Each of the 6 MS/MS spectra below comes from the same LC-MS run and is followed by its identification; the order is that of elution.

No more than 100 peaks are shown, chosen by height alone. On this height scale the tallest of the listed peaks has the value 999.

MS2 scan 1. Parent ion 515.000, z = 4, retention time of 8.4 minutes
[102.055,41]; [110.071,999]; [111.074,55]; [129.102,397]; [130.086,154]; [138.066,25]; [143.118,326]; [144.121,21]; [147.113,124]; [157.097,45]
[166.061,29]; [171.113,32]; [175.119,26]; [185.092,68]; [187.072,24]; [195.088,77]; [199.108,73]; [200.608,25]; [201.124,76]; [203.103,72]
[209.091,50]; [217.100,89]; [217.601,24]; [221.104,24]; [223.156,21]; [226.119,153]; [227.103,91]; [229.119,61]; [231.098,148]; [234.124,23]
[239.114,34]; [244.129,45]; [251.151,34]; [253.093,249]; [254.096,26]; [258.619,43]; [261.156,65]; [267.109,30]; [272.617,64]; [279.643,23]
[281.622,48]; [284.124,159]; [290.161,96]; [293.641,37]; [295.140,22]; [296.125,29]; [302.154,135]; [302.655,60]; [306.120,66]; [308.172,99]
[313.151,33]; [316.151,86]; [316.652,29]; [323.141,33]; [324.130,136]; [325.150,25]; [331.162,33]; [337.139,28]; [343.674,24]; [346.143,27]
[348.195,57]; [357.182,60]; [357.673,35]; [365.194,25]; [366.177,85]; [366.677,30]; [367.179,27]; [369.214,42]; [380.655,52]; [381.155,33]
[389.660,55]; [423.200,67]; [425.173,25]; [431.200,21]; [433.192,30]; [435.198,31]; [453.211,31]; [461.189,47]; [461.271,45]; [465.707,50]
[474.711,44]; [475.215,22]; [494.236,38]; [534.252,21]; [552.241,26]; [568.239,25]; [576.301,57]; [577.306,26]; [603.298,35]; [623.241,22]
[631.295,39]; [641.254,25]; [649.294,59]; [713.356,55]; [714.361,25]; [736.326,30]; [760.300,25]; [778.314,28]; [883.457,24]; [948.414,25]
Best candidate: GLHGEHTESPEGIHDISNK (prob. 99%)
Share of listed intensity explained: 76%; Bonds covered: 13 of 18
Peak identities:
ion	m/z
y1	147.113
y2	261.156
y4	461.271
y5	576.301
y6	713.356
y6^2+	357.182
y8	883.457
b2	171.113
b3	308.172
b4	365.194
b5	494.236
b6	631.295
b6^2+	316.151
b8^2+	431.200
b9	948.414
b9^2+	474.711
y1-18	129.102
y1-17	130.086
y2-17	244.129
y3-17	331.162
b3-18	290.161
b7-18^2+	357.673
b9-18^2+	465.707
a2	143.118
a6	603.298
internal SP-28	157.097
internal SP	185.092
internal GE	187.072
internal HG	195.088
internal PE-28	199.108
internal IS	201.124
internal TE-28	203.103
internal PE-18	209.091
internal HT-18	221.104
internal LH-28	223.156
internal PE	227.103
internal DI	229.119
internal TE	231.098
internal HT	239.114
internal LH	251.151
internal HD	253.093
internal EH	267.109
internal PEG	284.124
internal HGE-18	306.120
internal HGE	324.130
internal IHD	366.177
internal GIHD	423.200
internal HDIS	453.211
internal HGEH	461.189
internal PEGIHD	649.294
imm(E)	102.055
imm(H)	110.071
imm(H) isotope	111.074
a2 isotope	144.121
internal HD isotope	254.096
b6^2+ isotope	316.652
internal IHD isotope	367.179
b9^2+ isotope	475.215
y5 isotope	577.306
y6 isotope	714.361

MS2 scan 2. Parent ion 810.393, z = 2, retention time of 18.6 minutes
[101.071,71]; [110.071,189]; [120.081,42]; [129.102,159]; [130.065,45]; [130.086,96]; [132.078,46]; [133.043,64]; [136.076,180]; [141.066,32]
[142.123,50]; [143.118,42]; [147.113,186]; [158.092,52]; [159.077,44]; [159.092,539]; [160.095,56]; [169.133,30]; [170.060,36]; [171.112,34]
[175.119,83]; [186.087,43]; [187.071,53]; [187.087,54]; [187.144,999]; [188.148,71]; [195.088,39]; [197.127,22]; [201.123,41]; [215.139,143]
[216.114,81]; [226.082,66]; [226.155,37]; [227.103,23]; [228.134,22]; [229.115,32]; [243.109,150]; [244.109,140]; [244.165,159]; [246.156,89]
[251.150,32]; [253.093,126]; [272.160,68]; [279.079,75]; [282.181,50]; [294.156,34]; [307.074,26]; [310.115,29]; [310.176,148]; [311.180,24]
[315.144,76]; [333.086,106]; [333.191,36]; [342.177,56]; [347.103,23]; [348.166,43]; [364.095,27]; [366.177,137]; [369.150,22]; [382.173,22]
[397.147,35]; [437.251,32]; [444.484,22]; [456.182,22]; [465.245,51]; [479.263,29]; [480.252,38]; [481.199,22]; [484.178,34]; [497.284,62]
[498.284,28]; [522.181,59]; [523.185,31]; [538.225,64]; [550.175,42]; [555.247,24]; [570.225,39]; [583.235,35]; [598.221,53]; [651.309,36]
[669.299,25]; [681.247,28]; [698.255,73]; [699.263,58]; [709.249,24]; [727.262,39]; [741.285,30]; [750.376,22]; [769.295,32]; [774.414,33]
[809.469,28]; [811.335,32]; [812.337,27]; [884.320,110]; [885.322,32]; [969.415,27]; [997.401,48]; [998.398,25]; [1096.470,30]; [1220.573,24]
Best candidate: TIGEC[Carbamidomethyl]GDLHDLVYK (prob. 90%)
Share of listed intensity explained: 41%; Bonds covered: 5 of 13
Peak identities:
ion	m/z
y1	147.113
y2	310.176
y6	774.414
b2	215.139
b3	272.160
y1-18	129.102
y1-17	130.086
b2-18	197.127
a2	187.144
a3	244.165
internal C[Carbamidomethyl]GD	333.086
internal GEC[Carbamidomethyl]	347.103
internal DLH	366.177
internal HDLV	465.245
internal LHDL	479.263
imm(H)	110.071
imm(C(cam))	133.043
imm(Y)	136.076
a2 isotope	188.148
y2 isotope	311.180

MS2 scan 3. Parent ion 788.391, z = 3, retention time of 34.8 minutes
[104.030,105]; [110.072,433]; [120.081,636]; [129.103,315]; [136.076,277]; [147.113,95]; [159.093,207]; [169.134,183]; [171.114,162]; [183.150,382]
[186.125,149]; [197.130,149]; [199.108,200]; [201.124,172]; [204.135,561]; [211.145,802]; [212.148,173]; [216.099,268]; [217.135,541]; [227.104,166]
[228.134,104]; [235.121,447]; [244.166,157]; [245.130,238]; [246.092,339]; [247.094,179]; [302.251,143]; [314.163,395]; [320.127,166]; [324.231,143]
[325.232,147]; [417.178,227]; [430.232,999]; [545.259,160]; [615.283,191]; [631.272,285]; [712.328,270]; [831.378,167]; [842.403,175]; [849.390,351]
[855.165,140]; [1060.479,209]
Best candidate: HPPPTFGDLNNLPFGDVDPEGK (prob. 90%)
Share of listed intensity explained: 48%; Bonds covered: 6 of 21
Peak identities:
ion	m/z
y1	147.113
y2	204.135
y4	430.232
y5	545.259
b2	235.121
b8	849.390
y1-18	129.103
y2-18	186.125
b3-18	314.163
b8-18	831.378
internal FGD	320.127
internal PFGD	417.178
internal PPTFGD	615.283
internal PFGDVD	631.272
imm(H)	110.072
imm(F)	120.081

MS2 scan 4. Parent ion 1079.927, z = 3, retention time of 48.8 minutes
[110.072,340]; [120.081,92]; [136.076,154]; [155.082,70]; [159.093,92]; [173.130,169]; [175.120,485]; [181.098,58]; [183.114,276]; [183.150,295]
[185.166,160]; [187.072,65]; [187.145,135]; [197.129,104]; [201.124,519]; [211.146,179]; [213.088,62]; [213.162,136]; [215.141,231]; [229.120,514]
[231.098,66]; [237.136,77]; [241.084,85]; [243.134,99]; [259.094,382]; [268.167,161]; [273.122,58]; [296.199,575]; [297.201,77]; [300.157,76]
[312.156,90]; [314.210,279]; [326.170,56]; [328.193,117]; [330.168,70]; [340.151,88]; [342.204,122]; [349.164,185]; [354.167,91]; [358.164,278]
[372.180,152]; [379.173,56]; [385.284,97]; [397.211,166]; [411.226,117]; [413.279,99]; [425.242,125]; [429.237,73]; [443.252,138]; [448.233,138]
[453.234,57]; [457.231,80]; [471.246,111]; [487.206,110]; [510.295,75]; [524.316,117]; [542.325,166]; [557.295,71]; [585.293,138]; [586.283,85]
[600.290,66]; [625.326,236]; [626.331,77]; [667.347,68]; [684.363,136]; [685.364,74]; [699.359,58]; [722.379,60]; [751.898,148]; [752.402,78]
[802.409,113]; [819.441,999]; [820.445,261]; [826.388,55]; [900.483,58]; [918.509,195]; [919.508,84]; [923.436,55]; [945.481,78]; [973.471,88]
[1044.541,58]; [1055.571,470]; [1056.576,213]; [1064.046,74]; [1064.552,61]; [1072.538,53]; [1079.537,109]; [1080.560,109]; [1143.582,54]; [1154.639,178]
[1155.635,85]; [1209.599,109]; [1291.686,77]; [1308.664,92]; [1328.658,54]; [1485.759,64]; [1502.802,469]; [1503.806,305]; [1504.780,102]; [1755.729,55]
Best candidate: VTIVEVEELVPIGELDPNHVHVPGIYVDR (prob. 90%)
Share of listed intensity explained: 83%; Bonds covered: 11 of 28
Peak identities:
ion	m/z
y1	175.120
y7	819.441
y8	918.509
y9	1055.571
y10	1154.639
y11	1291.686
y13	1502.802
y13^2+	751.898
b2	201.124
b3	314.210
b4	413.279
b5	542.325
y2-17	273.122
y7-17	802.409
y13-17	1485.759
b2-18	183.114
b3-18	296.199
b5-18	524.316
a2	173.130
a4	385.284
internal PG	155.082
internal PI-28	183.150
internal IV-28	185.166
internal GE	187.072
internal TI-28	187.145
internal VP	197.129
internal PI	211.146
internal DP	213.088
internal IV	213.162
internal TI	215.141
internal VE	229.120
internal EE-28	231.098
internal HV	237.136
internal EE-18	241.084
internal EL	243.134
internal EE	259.094
internal PIG	268.167
internal IGE	300.157
internal LDP	326.170
internal EVE-18	340.151
internal IVE	342.204
internal PNH	349.164
internal EEL-18	354.167
internal EVE	358.164
internal EEL	372.180
internal PIGE	397.211
internal TIVE	443.252
internal PNHV	448.233
internal VEVE	457.231
internal VEEL	471.246
internal EVEE	487.206
internal PIGEL	510.295
internal PNHVH	585.293
internal PIGELD	625.326
internal PNHVHV	684.363
imm(H)	110.072
imm(Y)	136.076
b3-18 isotope	297.201
internal PIGELD isotope	626.331
internal PNHVHV isotope	685.364
y13^2+ isotope	752.402
y7 isotope	820.445
y8 isotope	919.508
y9 isotope	1056.576
y10 isotope	1155.635
y13 isotope	1503.806

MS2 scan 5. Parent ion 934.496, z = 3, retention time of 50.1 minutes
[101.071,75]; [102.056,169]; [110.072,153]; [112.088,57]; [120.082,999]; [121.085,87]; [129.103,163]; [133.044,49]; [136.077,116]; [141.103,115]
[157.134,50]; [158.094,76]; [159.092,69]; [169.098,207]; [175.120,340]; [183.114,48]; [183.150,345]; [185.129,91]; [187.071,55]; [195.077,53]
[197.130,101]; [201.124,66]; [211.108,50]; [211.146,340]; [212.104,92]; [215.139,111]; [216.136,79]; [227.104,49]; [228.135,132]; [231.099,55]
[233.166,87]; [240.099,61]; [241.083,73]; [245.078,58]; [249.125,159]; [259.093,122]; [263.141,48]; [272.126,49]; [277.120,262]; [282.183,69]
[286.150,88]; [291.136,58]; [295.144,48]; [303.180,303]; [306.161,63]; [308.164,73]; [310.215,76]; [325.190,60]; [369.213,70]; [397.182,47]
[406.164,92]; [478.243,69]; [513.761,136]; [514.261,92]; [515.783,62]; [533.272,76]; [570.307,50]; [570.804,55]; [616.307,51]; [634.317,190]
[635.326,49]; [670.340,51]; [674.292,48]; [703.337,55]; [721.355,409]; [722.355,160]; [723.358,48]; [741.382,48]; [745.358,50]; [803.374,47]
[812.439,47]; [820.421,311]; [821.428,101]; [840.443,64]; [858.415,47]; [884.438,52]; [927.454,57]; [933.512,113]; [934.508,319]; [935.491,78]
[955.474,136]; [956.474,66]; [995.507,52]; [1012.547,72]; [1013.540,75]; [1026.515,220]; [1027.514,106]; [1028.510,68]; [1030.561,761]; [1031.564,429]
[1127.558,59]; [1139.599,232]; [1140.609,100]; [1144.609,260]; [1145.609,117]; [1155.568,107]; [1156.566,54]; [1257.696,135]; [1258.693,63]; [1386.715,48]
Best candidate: APLSKDEVDALFEELNPLVSTTEQR (prob. 99%)
Share of listed intensity explained: 79%; Bonds covered: 18 of 24
Peak identities:
ion	m/z
y1	175.120
y2	303.180
y4	533.272
y5	634.317
y6	721.355
y7	820.421
y9	1030.561
y9^2+	515.783
y10	1144.609
y11	1257.696
y12	1386.715
b2	169.098
b3	282.183
b4	369.213
b7	741.382
b8	840.443
b9	955.474
b9^2+	478.243
b10	1026.515
b10^2+	513.761
b11	1139.599
b11^2+	570.307
y1-17	158.094
y2-17	286.150
y5-18	616.307
y6-18	703.337
y9-18	1012.547
y9-17	1013.540
a2	141.103
internal AL-28	157.134
internal LS-18	183.114
internal PL-28	183.150
internal AL	185.129
internal DA	187.071
internal LS	201.124
internal PL	211.146
internal NP	212.104
internal SK	216.136
internal LN	228.135
internal TE	231.099
internal EE-18	241.083
internal DE	245.078
internal FE-28	249.125
internal EE	259.093
internal FE	277.120
internal PLV	310.215
internal LNP	325.190
internal FEE	406.164
internal PLSKDE	670.340
imm(Q)	101.071
imm(E)	102.056
imm(R-17)	112.088
imm(F)	120.082
imm(F) isotope	121.085
b10^2+ isotope	514.261
b11^2+ isotope	570.804
y5 isotope	635.326
y6 isotope	722.355
y6 2nd isotope	723.358
y7 isotope	821.428
b9 isotope	956.474
b10 isotope	1027.514
b10 2nd isotope	1028.510
y9 isotope	1031.564
b11 isotope	1140.609
y10 isotope	1145.609
y11 isotope	1258.693

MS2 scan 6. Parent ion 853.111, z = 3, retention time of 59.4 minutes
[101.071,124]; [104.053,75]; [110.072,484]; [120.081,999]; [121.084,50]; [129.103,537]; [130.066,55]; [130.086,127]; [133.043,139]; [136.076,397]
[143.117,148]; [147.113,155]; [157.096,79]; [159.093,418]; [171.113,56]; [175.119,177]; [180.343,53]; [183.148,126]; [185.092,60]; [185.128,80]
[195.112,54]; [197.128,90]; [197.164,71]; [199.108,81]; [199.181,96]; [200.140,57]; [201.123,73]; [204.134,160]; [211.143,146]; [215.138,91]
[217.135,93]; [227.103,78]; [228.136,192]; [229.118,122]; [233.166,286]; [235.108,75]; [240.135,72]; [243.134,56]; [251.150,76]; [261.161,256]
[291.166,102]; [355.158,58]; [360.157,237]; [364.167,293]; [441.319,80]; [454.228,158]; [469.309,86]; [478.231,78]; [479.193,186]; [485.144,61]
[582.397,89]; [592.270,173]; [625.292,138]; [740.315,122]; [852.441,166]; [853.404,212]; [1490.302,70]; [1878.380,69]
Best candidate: KLNIIDSPFDVLDSFIDGNYGSK (prob. 90%)
Share of listed intensity explained: 34%; Bonds covered: 7 of 22
Peak identities:
ion	m/z
y1	147.113
y3	291.166
y4	454.228
y6	625.292
y7	740.315
b4	469.309
b5	582.397
y1-18	129.103
y1-17	130.086
a4	441.319
imm(F)	120.081
imm(Y)	136.076
imm(F) isotope	121.084

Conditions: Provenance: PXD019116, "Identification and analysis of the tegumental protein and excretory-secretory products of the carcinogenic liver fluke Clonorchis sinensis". Species in the dataset: Rattus norvegicus and Clonorchis sinensis. Sample conditions: time: adult stage. Protease used: trypsin. Mass spectrometer used: LTQ Orbitrap Elite.